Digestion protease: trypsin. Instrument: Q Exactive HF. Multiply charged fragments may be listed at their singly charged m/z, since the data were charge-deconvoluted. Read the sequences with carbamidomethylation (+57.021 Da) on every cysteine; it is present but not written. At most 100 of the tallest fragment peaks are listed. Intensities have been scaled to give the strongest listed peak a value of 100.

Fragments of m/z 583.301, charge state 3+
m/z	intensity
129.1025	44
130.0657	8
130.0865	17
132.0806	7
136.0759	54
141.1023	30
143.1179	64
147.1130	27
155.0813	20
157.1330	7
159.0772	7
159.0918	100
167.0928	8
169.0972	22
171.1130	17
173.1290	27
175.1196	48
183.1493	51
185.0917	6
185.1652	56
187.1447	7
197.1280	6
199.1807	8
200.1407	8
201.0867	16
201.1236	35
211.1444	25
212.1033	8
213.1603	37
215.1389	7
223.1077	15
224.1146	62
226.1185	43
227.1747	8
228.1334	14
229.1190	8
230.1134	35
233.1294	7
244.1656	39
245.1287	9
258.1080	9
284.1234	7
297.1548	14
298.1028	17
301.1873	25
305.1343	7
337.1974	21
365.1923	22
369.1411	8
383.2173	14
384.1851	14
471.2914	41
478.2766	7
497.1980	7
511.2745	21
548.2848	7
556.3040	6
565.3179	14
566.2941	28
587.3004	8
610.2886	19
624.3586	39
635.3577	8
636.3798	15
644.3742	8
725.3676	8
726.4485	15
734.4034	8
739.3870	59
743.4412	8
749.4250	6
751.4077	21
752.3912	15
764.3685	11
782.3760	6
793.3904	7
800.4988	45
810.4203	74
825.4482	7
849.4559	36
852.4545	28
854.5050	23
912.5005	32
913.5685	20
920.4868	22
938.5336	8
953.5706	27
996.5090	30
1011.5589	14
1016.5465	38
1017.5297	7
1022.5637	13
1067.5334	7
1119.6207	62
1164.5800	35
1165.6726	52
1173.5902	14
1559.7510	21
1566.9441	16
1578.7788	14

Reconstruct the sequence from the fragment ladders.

A neutral mass of 1746.881 Da follows from the precursor at m/z 583.301 with charge 3+.

y series, read from the C-terminus, starting from water plus a proton (19.018):
y1 175.1196: +156.1018 = R
y3 383.2173: +208.0977 = a gap (could be A + H, in either order)
y4 511.2745: +128.0572 = Q
y5 624.3586: +113.0841 = L/I
y6 739.3870: +115.0284 = D
y7 810.4203: +71.0333 = A
y8 996.5090: +186.0887 = W
y9 1067.5334: +71.0244 = A
y10 1164.5800: +97.0466 = P
Intact peptide (MH+) less the final y ion: 583.31 = a gap (residues unknown)

With a proton (1.007) as the starting point, the b ladder from the N-terminus reads:
b2 226.1185: +225.1112 = a gap (could be P + Q, in either order)
b3 297.1548: +71.0363 = A
b4 384.1851: +87.0303 = S
b ion 752.3912: +368.2061 = a gap (residues unknown)

b 384.1851 plus y 1164.5800 differs from the neutral mass plus two protons by 200.13 = a gap (could be L/I + S, or T + V, in either order)

Putting the steps together: {225.1112}AS{200.13}PAWADLQ{208.0977}R. This is not a full sequence. I and L are not distinguished.

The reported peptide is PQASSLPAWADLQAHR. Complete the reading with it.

225.1112 Da is PQ, whose residues add up to 225.111.
200.13 Da is SL, whose residues add up to 200.116.
208.0977 Da is AH, whose residues add up to 208.096.
Calculated mass 1746.880 Da; observed 1746.881 Da.

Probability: 0.99
Assigned peaks:
175.1196  y1
383.2173  y3
511.2745  y4
624.3586  y5
739.3870  y6
810.4203  y7
996.5090  y8
1067.5334  y9
1164.5800  y10
226.1185  b2
297.1548  b3
384.1851  b4
752.3912  b8
793.3904  y7-NH3
566.2941  b6-H2O
159.0918  imm(W)